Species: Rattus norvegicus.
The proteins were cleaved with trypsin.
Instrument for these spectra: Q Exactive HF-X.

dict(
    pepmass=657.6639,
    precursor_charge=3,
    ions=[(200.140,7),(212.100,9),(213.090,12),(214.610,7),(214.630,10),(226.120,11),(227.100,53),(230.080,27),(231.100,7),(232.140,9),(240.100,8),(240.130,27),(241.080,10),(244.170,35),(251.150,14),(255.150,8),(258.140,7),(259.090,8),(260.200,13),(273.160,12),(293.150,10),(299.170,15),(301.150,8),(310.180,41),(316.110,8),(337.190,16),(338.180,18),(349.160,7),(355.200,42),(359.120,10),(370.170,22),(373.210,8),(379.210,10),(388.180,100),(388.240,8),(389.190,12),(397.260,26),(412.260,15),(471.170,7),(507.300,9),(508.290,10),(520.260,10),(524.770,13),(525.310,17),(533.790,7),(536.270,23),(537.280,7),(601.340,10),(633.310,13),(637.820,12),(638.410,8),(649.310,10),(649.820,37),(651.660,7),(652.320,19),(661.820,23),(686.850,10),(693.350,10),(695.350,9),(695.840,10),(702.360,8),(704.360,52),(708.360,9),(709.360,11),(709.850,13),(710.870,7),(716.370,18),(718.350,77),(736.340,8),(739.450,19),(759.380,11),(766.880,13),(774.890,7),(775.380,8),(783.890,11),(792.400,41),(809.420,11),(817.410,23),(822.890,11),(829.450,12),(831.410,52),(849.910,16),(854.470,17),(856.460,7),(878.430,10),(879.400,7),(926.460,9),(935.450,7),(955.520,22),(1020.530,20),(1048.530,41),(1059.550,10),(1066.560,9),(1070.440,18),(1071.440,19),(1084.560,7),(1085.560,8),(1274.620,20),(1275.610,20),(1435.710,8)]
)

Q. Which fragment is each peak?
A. y2 +KY = 310.180, y4 +PE = 536.270, y11++ = 686.850, y13++ +PN = 792.400, y14++ +D = 849.910, b3 +SGK = 273.160, b4 +D = 388.180, b7 +PNH = 736.340, b9++ +FR = 520.260, b11++ +PE = 633.310, b12++ +G = 661.820, b13 +L = 1435.710, b13++ = 718.350, b14++ +P = 766.880, b15++ +E = 831.410, y2-NH3 = 293.150, y7-H2O = 817.410, y13-NH3++ = 783.890, b3-H2O = 255.150, b4-H2O = 370.170, b13-H2O++ = 709.360, b13-NH3++ = 709.850, b15-NH3++ = 822.890, precursor-H2O+++ = 651.660, int. GKD = 301.150, int. PEK-H2O = 337.190, int. PNH = 349.160, int. PEK = 355.200

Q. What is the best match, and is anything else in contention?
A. SGKDPNHFRPEGLPEKY
P(correct): 99%